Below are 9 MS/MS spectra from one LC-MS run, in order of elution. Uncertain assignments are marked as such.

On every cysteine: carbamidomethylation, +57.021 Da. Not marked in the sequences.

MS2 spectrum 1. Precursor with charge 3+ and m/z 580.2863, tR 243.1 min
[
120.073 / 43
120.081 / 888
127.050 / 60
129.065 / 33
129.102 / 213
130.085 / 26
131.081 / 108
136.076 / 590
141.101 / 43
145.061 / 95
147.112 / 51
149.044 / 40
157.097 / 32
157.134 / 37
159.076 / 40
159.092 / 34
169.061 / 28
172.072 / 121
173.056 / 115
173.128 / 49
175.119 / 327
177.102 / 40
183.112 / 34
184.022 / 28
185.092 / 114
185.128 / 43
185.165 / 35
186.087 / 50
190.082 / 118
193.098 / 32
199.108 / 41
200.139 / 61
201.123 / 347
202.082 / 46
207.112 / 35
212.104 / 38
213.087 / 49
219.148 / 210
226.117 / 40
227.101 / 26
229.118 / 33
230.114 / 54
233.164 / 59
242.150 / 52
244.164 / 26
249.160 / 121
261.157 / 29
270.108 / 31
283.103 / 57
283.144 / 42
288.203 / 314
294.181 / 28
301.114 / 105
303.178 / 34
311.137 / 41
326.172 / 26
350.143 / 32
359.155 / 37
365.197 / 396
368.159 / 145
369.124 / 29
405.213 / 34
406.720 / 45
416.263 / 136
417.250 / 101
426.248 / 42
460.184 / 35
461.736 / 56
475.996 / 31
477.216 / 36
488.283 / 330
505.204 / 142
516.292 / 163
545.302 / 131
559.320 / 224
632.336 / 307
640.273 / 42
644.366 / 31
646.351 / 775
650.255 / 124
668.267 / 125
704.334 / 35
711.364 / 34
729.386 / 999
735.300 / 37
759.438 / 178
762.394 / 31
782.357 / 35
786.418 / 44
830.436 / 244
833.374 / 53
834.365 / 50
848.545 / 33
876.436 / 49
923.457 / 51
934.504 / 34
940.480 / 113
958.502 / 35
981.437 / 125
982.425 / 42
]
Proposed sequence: N(+0.98)GQGFYLQTPSELQR
P(correct): 0.98
Formula: C76H115N21O26
Precursor mass error: +2.8 ppm
Protein match: Lethal giant larvae homologue 2 domain-containing protein (TRIADDRAFT_31093, B3S8G3)
Identified fragments: 729.386 is y6, 120.081 is imm(F), 136.076 is imm(Y), 365.197 is y6^2+, 175.119 is y1, 632.336 is y5, 830.436 is y7, 368.159 is int. GFY, 505.204 is b5, 416.263 is y3, 545.302 is y4, 668.267 is b6, 650.255 is b6-H2O, 173.056 is b2, 185.092 is int. PS, 940.480 is y8-H2O, 301.114 is b3, 145.061 is a2, 283.103 is b3-H2O, 230.114 is int. QT, 242.150 is int. LQ, 186.087 is int. GQ, 406.720 is y7-H2O^2+, 640.273 is a6, 283.144 is int. FY-CO, 199.108 is int. TP, 311.137 is int. FY, 212.104 is int. QT-H2O, 958.502 is y8, 303.178 is y2, 405.213 is int. YLQ, 157.097 is int. PS-CO

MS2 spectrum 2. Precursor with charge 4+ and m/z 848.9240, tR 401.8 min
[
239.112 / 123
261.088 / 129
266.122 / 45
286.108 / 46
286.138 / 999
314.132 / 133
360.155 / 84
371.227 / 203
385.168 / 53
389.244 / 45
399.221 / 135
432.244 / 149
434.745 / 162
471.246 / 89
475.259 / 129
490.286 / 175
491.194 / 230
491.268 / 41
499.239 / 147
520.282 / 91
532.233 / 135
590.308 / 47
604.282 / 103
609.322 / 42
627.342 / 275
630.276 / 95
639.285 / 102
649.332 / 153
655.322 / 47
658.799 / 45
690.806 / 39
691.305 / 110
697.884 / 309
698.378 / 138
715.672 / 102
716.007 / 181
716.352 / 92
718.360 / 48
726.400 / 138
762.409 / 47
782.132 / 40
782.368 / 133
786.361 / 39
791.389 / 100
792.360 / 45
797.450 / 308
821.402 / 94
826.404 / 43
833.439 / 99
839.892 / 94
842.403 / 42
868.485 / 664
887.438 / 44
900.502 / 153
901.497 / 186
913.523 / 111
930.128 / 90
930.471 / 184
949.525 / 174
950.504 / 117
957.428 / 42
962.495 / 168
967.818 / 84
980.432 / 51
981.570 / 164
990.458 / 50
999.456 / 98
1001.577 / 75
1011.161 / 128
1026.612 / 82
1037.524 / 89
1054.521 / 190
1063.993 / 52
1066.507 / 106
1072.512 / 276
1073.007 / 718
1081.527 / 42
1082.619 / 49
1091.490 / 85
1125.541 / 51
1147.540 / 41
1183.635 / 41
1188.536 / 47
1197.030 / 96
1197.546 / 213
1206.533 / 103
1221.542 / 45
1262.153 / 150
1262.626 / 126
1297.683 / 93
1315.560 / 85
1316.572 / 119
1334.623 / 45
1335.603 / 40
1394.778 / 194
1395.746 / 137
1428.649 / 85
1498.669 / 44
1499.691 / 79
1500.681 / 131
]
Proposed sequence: MVMEIGAHPAELKDEVCSPGGTTIAAVHTLEK picked at isotope +1
P(correct): 0.99
Formula: C145H239N39O48S3
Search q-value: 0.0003
Protein match: Pyrroline-5-carboxylate reductase (TRIADDRAFT_27568, B3S202)
Identified fragments: 868.485 is y8, 697.884 is y14^2+, 797.450 is y7, 627.342 is y5, 491.194 is b4, 1197.546 is b23-NH3^2+, 371.227 is y3-H2O, 1394.778 is y14, 1054.521 is y30^3+, 490.286 is y4, 981.570 is y9, 434.745 is y8^2+, 1262.153 is y24^2+, 726.400 is y6, 604.282 is b5, 999.456 is b18^2+, 1197.030 is b23-H2O^2+, 821.402 is y16^2+, 930.128 is y27^3+, 360.155 is int. VME, 967.818 is y28^3+, 990.458 is b18-H2O^2+, 1082.619 is y10, 266.122 is int. GAH, 389.244 is y3, 887.438 is y25^3+, 826.404 is b15^2+

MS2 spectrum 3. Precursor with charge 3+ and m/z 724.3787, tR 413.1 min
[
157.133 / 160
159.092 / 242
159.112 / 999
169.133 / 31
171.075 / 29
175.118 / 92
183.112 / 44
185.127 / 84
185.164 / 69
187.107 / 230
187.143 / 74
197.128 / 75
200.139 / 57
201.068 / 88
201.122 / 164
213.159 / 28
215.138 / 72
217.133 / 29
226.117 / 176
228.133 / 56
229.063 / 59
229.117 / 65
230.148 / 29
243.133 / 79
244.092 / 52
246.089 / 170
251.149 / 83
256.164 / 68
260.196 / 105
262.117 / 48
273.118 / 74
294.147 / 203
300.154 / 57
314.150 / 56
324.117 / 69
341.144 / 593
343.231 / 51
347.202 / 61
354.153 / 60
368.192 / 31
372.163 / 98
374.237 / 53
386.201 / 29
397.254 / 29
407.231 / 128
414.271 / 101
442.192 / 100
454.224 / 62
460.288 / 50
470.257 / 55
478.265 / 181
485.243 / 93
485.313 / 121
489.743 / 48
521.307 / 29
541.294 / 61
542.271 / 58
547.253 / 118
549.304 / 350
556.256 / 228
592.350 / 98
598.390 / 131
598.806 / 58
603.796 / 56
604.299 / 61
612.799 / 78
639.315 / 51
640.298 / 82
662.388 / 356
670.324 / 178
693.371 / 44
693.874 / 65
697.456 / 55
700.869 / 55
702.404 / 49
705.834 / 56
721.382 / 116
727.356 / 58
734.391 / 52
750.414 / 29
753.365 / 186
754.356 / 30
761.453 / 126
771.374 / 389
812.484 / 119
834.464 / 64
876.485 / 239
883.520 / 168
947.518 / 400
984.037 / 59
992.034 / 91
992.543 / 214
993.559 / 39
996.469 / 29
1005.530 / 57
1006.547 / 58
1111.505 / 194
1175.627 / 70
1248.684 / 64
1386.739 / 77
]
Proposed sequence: FSHLGQTPQDIADVIAALM(+15.99)K
P(correct): 0.75
Alternative assignments: none of these [0.25]
Identified fragments: 341.144 is int. PQD, 947.518 is y9, 771.374 is b7, 662.388 is y6, 549.304 is y5, 876.485 is y8, 556.256 is b10^2+, 294.147 is y2, 1111.505 is b10, 753.365 is b7-H2O, 478.265 is y4, 670.324 is b6, 883.520 is y9-CH4SO, 598.390 is y6-CH4SO, 407.231 is y3, 761.453 is y7, 812.484 is y8-CH4SO, 547.253 is b10-H2O^2+, 414.271 is y4-CH4SO, 442.192 is int. TPQD, 372.163 is b3, 485.243 is b4, 243.133 is b4^2+, 612.799 is b11^2+, 1175.627 is y11, 256.164 is int. IAA, 454.224 is int. PQDI, 604.299 is b11-NH3^2+, 354.153 is b3-H2O, 542.271 is b5, 300.154 is int. DIA, 603.796 is b11-H2O^2+, 705.834 is b13^2+, 697.456 is y7-CH4SO, 700.869 is y13^2+, 639.315 is b12-H2O^2+, 343.231 is y3-CH4SO, 489.743 is b9-H2O^2+, 754.356 is b7-NH3, 230.148 is y2-CH4SO, 996.469 is b9

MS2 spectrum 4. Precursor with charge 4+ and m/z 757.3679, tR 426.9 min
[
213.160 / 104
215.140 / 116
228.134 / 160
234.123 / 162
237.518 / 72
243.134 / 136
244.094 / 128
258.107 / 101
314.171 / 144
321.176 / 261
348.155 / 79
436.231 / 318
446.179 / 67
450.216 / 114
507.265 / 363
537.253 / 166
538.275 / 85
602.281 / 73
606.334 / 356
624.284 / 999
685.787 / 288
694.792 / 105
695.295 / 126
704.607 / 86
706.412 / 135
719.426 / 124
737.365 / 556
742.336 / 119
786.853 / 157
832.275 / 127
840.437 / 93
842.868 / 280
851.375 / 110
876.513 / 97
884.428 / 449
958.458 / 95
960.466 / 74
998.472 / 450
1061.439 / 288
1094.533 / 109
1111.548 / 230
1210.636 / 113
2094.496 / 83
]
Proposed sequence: GLHFM(+15.99)QEDSPTEIAELVINFLSSESSK picked at isotope +2
P(correct): 0.99
Formula: C132H206N32O47S
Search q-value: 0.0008
Protein match: AB hydrolase-1 domain-containing protein (TRIADDRAFT_64295, B3S950)
Identified fragments: 624.284 is y6, 737.365 is y7, 998.472 is y9, 884.428 is y8, 1061.439 is b9, 685.787 is b12-H2O^2+, 842.868 is b15-NH3^2+, 321.176 is y3, 1111.548 is y10, 537.253 is y5, 228.134 is int. IN, 786.853 is b14^2+, 314.171 is int. EIA, 243.134 is int. EI, 695.295 is b12^2+ 13C, 742.336 is b13-H2O^2+, 215.140 is int. EI-CO, 450.216 is y4, 1210.636 is y11, 851.375 is b15^2+, 1094.533 is y10-NH3, 694.792 is b12^2+, 213.160 is int. LV, 258.107 is int. QE, 538.275 is b5-CH4SO, 602.281 is b5

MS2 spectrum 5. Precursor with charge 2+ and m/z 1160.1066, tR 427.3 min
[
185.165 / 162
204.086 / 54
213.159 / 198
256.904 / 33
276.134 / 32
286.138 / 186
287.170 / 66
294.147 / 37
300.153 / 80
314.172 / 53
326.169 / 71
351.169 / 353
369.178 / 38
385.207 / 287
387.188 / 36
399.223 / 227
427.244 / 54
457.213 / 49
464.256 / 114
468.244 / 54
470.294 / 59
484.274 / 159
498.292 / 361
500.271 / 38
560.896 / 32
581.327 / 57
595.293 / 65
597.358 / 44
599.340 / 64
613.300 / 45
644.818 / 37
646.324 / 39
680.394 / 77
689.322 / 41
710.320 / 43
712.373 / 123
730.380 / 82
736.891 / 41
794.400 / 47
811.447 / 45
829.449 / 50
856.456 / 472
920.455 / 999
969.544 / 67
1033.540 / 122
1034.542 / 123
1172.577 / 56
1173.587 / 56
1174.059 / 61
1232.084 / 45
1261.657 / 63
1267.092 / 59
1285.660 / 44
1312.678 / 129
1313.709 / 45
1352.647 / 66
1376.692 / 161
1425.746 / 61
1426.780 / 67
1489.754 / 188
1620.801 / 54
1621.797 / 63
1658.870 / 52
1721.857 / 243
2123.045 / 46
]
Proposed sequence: IVVDAVTMLDDLLPLDMIGM(+15.99)K picked at isotope +1
P(correct): 0.99
Formula: C102H176N22O32S3
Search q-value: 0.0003
Protein match: T-complex protein 1 subunit eta (TRIADDRAFT_51102, B3SBX6)
Identified fragments: 920.455 is y8, 856.456 is y8-CH4SO, 498.292 is b5, 351.169 is y3, 385.207 is int. VVDA, 1721.857 is y15, 213.159 is b2, 1489.754 is y13, 286.138 is int. VDA, 185.165 is a2, 1376.692 is y12, 1312.678 is y12-CH4SO, 1034.542 is y9 13C, 1033.540 is y9, 464.256 is y4, 680.394 is b7-H2O, 326.169 is int. PLD, 969.544 is y9-CH4SO, 287.170 is y3-CH4SO, 595.293 is y5, 1621.797 is y14 13C, 1261.657 is y11, 470.294 is a5, 1173.587 is b11 13C, 1172.577 is b11, 1620.801 is y14, 314.172 is int. VVD, 829.449 is b8, 457.213 is int. PLDM, 811.447 is b8-H2O, 597.358 is b6, 1285.660 is b12, 710.320 is y6, 646.324 is y6-CH4SO, 294.147 is y2, 387.188 is int. DAVT

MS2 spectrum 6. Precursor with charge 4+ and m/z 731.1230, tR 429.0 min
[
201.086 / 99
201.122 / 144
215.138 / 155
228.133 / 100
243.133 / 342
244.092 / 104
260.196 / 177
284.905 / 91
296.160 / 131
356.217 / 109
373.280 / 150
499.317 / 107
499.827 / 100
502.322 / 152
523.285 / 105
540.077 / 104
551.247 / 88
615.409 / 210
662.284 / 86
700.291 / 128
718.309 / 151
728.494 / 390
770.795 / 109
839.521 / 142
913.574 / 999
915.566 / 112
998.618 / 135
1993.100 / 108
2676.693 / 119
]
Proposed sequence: ELAESGMINLFDNESDQIGQLLELIK picked at isotope +2
P(correct): 0.85
Alternative assignments: none of these [0.15]
Formula: C127H207N31O45S
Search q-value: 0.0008
Protein match: Endophilin-A (TRIADDRAFT_22026, B3RRQ8)
Identified fragments: 913.574 is y8, 728.494 is y6, 243.133 is b2, 615.409 is y5, 260.196 is y2, 215.138 is a2, 502.322 is y4, 718.309 is b7, 373.280 is y3, 839.521 is y7-NH3, 296.160 is b3-H2O, 700.291 is b7-H2O, 356.217 is int. LLE, 244.092 is int. NE, 228.133 is int. IN, 201.086 is int. AE

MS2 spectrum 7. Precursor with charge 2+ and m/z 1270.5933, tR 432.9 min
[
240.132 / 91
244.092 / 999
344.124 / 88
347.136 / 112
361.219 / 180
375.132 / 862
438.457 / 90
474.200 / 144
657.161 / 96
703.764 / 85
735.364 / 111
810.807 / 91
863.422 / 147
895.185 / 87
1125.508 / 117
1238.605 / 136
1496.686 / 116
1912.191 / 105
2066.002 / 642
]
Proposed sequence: NEMVPMDLIQ(+0.98)ELFDQGWMSVR picked at isotope +1
P(correct): 0.85
Alternative assignments: none of these [0.15]
Formula: C111H171N27O35S3
Protein match: Short/branched chain specific acyl-CoA dehydrogenase, mitochondrial (TRIADDRAFT_19851, B3RK82)
Identified fragments: 244.092 is b2, 375.132 is b3, 2066.002 is y17, 361.219 is y3, 863.422 is y7, 474.200 is b4, 1238.605 is y10, 1125.508 is y9, 1496.686 is y12, 347.136 is a3, 735.364 is y6

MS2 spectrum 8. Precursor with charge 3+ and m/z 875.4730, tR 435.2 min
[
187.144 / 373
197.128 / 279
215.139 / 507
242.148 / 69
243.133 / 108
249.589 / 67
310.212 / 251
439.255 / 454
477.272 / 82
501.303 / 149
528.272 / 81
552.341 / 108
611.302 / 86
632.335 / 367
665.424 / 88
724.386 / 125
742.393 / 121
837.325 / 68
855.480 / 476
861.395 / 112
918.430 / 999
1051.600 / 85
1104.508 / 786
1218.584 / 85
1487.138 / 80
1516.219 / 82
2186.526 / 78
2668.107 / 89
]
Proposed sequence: TLLDADLIPVIELLWGNN(+0.98)SEQLR picked at isotope +1
P(correct): 0.70
Alternative assignments: TLLDADLIPVIELLWGN(+0.98)NSEQLR picked at isotope +1 [0.20]
Protein match: Uncharacterized protein (TRIADDRAFT_50359, B3S0M1)
Identified fragments (best match): 918.430 is y8, 1104.508 is y9, 215.139 is b2, 855.480 is b8, 439.255 is int. DLIP, 187.144 is a2, 632.335 is y5, 197.128 is b2-H2O, 310.212 is b3-H2O, 724.386 is b7-H2O, 742.393 is b7, 861.395 is y7, 243.133 is int. IE, 552.341 is int. PVIEL, 665.424 is int. PVIELL, 611.302 is b6-H2O, 1051.600 is b10, 528.272 is y4-NH3, 242.148 is int. QL

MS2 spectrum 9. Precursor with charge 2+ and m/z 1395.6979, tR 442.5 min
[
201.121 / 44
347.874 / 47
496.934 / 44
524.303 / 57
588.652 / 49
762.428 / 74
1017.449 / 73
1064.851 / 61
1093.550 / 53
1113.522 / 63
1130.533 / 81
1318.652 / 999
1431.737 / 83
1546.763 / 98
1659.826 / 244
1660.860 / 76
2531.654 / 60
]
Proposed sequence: DILNSLDDMILDIPGAAEMAGQFIAR picked at isotope +1
P(correct): 0.90
Formula: C121H197N31O40S2
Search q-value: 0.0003
Protein match: MI domain-containing protein (TRIADDRAFT_64126, B3S3I2)
Identified fragments: 1318.652 is y13, 1659.826 is y16, 1546.763 is y15, 1431.737 is y14, 1130.533 is b10, 762.428 is y7, 1017.449 is b9, 1113.522 is b10-NH3, 1093.550 is y10, 201.121 is a2

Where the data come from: Species sampled: Trichoplax sp. H2. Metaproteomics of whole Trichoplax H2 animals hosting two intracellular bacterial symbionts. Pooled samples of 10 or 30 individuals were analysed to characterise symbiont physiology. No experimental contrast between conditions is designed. Conditions of this sample: material: whole animals. The enzyme used for digestion was trypsin. The measurements used Q Exactive as the mass spectrometer and HCD for fragmentation.